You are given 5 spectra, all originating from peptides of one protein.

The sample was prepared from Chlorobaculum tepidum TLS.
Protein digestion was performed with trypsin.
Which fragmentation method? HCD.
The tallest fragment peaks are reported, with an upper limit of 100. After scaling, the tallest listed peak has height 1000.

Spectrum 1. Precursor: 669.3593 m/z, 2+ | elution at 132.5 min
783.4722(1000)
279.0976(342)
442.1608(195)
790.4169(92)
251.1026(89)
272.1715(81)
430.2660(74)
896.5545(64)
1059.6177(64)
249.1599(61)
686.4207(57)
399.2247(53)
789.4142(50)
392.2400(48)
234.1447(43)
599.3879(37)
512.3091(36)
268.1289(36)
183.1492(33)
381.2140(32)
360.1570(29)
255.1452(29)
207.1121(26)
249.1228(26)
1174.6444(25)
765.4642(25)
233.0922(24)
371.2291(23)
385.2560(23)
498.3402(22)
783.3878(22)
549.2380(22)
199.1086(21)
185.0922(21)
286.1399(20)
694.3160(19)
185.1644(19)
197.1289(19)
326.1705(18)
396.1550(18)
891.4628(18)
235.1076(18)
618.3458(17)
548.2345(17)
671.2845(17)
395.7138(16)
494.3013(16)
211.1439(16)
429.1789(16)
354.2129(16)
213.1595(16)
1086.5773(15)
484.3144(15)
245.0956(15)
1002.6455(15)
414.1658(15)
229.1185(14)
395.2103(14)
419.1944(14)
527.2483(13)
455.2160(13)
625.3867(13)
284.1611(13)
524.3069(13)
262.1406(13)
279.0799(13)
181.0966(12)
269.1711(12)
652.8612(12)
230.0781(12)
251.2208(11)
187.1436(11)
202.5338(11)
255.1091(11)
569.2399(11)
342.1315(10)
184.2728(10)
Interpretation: YDYLPSTIIPR 99%
Matched peaks:
272.1715  y2
385.2560  y3
498.3402  y4
599.3879  y5
686.4207  y6
783.4722  y7
392.2400  y7(2+)
896.5545  y8
1059.6177  y9
1174.6444  y10
279.0976  b2
442.1608  b3
255.1452  y2-17
765.4642  y7-18
251.1026  a2
414.1658  a3
183.1492  internal-LP-28
185.0922  internal-PS
211.1439  internal-LP
268.1289  internal-PST-18
286.1399  internal-PST
399.2247  internal-LPST
512.3091  internal-PSTII

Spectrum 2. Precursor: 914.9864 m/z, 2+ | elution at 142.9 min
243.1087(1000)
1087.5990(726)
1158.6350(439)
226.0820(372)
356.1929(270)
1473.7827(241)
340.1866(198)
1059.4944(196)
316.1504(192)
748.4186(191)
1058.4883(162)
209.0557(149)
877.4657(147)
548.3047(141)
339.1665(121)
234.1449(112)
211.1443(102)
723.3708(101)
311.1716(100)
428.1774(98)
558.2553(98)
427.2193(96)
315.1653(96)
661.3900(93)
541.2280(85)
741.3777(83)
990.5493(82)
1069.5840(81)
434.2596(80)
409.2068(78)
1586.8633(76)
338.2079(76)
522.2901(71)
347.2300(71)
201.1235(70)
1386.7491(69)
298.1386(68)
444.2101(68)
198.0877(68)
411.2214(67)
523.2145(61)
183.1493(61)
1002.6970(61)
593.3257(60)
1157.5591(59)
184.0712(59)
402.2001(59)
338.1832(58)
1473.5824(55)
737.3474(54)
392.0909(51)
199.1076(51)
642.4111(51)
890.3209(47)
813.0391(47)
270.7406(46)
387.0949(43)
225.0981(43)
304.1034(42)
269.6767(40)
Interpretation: NQISDIAPLESLNSLSK 99%
Matched peaks:
234.1449  y2
347.2300  y3
434.2596  y4
548.3047  y5
661.3900  y6
748.4186  y7
877.4657  y8
990.5493  y9
1087.5990  y10
1158.6350  y11
1386.7491  y13
1473.7827  y14
1586.8633  y15
243.1087  b2
356.1929  b3
558.2553  b5
1069.5840  y10-18
225.0981  b2-18
226.0820  b2-17
338.1832  b3-18
339.1665  b3-17
541.2280  b5-17
183.1493  internal-PL-28
201.1235  internal-IS
211.1443  internal-PL
298.1386  internal-ISD-18
315.1653  internal-SLN
316.1504  internal-ISD
340.1866  internal-PLE
402.2001  internal-SLNS
411.2214  internal-APLE
427.2193  internal-PLES
444.2101  internal-QISD

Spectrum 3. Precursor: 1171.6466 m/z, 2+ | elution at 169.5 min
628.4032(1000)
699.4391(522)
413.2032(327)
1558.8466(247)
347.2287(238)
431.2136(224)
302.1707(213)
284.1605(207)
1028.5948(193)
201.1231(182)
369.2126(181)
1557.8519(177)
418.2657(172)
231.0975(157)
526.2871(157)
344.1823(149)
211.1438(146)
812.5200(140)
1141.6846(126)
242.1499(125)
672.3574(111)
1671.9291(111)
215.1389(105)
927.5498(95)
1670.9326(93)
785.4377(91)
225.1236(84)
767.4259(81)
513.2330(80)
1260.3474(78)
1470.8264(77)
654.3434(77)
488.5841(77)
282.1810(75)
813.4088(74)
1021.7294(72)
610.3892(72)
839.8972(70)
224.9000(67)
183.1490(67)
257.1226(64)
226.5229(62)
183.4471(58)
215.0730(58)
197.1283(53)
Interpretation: SLTELQLSSNQITDIAPLASLK 99%
Matched peaks:
347.2287  y3
418.2657  y4
628.4032  y6
699.4391  y7
812.5200  y8
927.5498  y9
1028.5948  y10
1141.6846  y11
1470.8264  y14
1557.8519  y15
1670.9326  y16
201.1231  b2
302.1707  b3
431.2136  b4
672.3574  b6
785.4377  b7
610.3892  y6-18
284.1605  b3-18
413.2032  b4-18
526.2871  b5-18
654.3434  b6-18
767.4259  b7-18
183.1490  internal-PL-28
197.1283  internal-LT-18
211.1438  internal-PL
215.1389  internal-LT
231.0975  internal-TE
242.1499  internal-LQ
282.1810  internal-IAP
344.1823  internal-LTE
369.2126  internal-PLAS
1558.8466  y15 M+1
1671.9291  y16 M+1

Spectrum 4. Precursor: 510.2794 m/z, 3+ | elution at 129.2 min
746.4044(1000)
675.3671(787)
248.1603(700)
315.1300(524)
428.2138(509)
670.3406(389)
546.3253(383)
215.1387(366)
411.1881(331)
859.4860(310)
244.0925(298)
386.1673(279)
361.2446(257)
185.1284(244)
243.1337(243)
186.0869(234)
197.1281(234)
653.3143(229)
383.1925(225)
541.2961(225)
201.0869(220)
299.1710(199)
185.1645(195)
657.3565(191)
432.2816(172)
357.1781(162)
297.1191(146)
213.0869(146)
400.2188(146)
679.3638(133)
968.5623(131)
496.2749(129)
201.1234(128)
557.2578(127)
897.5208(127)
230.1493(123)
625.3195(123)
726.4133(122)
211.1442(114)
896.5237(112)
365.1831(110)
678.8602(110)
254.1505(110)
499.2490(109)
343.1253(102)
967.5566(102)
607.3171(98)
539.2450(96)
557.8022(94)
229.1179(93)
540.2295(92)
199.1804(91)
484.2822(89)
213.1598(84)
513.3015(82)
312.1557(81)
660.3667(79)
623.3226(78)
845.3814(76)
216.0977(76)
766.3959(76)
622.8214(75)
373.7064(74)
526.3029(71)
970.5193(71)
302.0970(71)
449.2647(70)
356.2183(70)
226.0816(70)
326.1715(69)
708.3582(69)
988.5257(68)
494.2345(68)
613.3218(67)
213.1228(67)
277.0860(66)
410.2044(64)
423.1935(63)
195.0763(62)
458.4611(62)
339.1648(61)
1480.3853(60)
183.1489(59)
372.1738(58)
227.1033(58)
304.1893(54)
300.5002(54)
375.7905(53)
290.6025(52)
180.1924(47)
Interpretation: LANELELAENAITK 99%
Matched peaks:
248.1603  y2
361.2446  y3
432.2816  y4
546.3253  y5
675.3671  y6
746.4044  y7
373.7064  y7(2+)
859.4860  y8
988.5257  y9
185.1284  b2
299.1710  b3
428.2138  b4
541.2961  b5
670.3406  b6
230.1493  y2-18
657.3565  y6-18
970.5193  y9-18
607.3171  y11-17(2+)
410.2044  b4-18
411.1881  b4-17
653.3143  b6-17
766.3959  b7-17
400.2188  a4
513.3015  a5
186.0869  internal-AN
197.1281  internal-IT-18
201.0869  internal-AE
215.1387  internal-IT
216.0977  internal-NE-28
226.0816  internal-NE-18
243.1337  internal-EL
244.0925  internal-NE
297.1191  internal-ANE-18
315.1300  internal-ANE
339.1648  internal-NEL-18
356.2183  internal-LEL
357.1781  internal-NEL
372.1738  internal-ELE
386.1673  internal-AENA

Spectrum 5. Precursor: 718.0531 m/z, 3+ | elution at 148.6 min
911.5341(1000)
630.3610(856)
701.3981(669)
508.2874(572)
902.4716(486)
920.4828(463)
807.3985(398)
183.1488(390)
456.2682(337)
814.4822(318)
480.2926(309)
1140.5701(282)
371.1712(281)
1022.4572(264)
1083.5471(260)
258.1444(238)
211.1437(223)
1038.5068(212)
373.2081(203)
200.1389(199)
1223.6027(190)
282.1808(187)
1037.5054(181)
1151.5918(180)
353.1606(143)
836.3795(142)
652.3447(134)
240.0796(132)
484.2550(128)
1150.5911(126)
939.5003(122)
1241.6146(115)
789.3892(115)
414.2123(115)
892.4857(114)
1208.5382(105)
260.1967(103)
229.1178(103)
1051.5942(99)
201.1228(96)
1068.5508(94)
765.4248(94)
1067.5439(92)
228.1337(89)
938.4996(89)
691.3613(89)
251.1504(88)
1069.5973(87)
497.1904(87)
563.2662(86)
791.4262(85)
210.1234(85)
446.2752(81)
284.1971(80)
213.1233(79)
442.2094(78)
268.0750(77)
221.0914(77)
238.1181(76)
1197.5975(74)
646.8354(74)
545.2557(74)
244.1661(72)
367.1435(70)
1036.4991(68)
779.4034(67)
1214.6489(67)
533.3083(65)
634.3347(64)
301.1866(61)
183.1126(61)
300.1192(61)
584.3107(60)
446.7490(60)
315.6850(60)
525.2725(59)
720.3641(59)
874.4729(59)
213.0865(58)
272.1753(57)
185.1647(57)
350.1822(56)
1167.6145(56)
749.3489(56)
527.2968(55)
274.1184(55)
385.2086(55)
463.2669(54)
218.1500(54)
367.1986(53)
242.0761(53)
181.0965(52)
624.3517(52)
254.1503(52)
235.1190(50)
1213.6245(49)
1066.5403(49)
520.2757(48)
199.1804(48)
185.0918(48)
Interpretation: SAVLHPDSIYGTPLAPSWIK 99%
Matched peaks:
260.1967  y2
446.2752  y3
533.3083  y4
630.3610  y5
315.6850  y5(2+)
701.3981  y6
814.4822  y7
911.5341  y8
456.2682  y8(2+)
1069.5973  y10
258.1444  b3
508.2874  b5
720.3641  b7
807.3985  b8
920.4828  b9
1083.5471  b10
1140.5701  b11
1241.6146  b12
1051.5942  y10-18
1214.6489  y11-18
939.5003  y17-17(2+)
789.3892  b8-18
902.4716  b9-18
1223.6027  b12-18
480.2926  a5
779.4034  a8
892.4857  a9
1213.6245  a12
183.1126  internal-SI-18
183.1488  internal-PL-28
185.0918  internal-PS
201.1228  internal-SI
211.1437  internal-PL
213.0865  internal-PD
221.0914  internal-YG
235.1190  internal-HP
251.1504  internal-LH
274.1184  internal-SW
282.1808  internal-PLA
284.1971  internal-AVL
300.1192  internal-PDS
353.1606  internal-PSW-18
371.1712  internal-PSW
442.2094  internal-APSW
484.2550  internal-PSWI
652.3447  internal-PLAPSW

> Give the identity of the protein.
non-specific serine/threonine protein kinase (CT1526, Q8KC98).

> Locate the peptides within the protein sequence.
SLTELQLSSNQITDIAPLASLK (130-151), NQISDIAPLESLNSLSK (271-287), SAVLHPDSIYGTPLAPSWIK (615-634), YDYLPSTIIPR (802-812), LANELELAENAITK (1012-1025).

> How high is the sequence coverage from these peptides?
84 of the 1102 residues, or 8%.